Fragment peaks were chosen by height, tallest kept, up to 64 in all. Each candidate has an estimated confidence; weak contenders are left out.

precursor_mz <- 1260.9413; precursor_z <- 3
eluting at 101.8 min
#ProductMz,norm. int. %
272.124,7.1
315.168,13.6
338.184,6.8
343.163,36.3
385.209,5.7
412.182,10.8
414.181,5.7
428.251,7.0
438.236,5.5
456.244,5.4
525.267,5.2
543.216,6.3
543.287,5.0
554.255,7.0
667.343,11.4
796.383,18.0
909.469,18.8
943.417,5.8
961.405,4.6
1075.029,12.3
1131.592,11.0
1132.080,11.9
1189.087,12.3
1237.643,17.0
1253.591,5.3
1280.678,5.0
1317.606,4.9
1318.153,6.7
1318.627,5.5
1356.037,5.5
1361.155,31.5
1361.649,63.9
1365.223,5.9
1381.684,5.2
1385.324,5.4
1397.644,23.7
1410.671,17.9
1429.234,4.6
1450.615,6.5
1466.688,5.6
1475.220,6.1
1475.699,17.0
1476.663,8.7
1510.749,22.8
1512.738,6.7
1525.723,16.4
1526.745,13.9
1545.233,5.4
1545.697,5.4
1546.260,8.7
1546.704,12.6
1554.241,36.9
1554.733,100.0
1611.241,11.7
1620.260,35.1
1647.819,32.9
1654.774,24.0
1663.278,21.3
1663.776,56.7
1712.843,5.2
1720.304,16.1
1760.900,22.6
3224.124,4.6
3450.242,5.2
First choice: AAAEISMGTEVSEEDIC(cam)NILHLC(cam)TQVIEISEYR
Certainty: fairly confident
Mods: carbamidomethylation on C17 and carbamidomethylation on C23
Chemical formula: C159H258N42O58S3
Calculated mass: 3779.7692 Da
Intensity explained: 70%
Cleavages seen: 18 of 32
Protein: Nucleolar protein 58 (NOP58, Q9Y2X3)
Taxon: Homo sapiens
Observed mass: 3779.802 Da
Order not shown by the fragments: A1-E4, E13-I19, L22-C23, T24-V26, S30-E31, Y32-R33
Interpreted peaks: AAE internal 272.124, a4 315.168, y2 338.184, b4 343.163, AAEI internal 385.209, a5 428.251, b5-H2O 438.236, b5 456.244, b6-H2O 525.267, b6 543.287, y4 554.255, y5 667.343, y6 796.383, y7 909.469, b10-H2O 943.417, y10 1237.643, y21++ 1317.606, y22++ 1361.155, y22++ isotope 1361.649, y23++ 1410.671, y24-NH3++ 1466.688, y24++ 1475.220, y12 1510.749, y25++ 1525.723, y26-H2O++ 1545.233, y26-NH3++ 1545.697, y26++ 1554.241, y26++ isotope 1554.733, y27-NH3++ 1611.241, y13 1647.819, y28-NH3++ 1654.774, y28++ 1663.278, y28++ isotope 1663.776, y14 1760.900

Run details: The biological source of the sample is Homo sapiens. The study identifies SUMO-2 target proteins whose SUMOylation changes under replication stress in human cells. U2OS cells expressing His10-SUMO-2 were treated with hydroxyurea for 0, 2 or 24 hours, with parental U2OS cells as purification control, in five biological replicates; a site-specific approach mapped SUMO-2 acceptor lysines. Enzyme: trypsin. Fragmentation was done with HCD.